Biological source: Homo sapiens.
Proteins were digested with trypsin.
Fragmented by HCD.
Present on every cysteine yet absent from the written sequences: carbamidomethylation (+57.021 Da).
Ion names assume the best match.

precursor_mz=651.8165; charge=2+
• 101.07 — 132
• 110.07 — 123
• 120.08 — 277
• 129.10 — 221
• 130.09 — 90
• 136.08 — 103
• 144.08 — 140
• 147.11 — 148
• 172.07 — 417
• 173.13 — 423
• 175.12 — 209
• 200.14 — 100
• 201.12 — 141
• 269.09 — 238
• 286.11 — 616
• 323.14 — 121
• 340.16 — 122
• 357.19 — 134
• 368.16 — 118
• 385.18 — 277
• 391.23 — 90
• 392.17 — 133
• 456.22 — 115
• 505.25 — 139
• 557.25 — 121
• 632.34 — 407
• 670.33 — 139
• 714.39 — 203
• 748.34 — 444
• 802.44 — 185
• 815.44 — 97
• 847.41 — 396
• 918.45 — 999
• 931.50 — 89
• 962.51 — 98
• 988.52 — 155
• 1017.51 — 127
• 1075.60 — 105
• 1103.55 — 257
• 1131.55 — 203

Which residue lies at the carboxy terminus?
R, arginine.

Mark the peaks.
y1 at 175.12; y3 at 392.17; y4 at 505.25; y6 at 748.34; y7 at 847.41; y8 at 918.45; y9 at 1017.51; y10 at 1131.55; b1 at 172.07; b2 at 286.11; b3 at 385.18; b4 at 456.22; b2-NH3 at 269.09; b3-NH3 at 368.16; a1 at 144.08; a3 at 357.19; imm(Q) at 101.07

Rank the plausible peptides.
1) [+43.0058]-QNVAVNELCGR | 99%

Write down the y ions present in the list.
y1, y3, y4, y6, y7, y8, y9 and y10.

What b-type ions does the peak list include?
b1, b2, b3 and b4.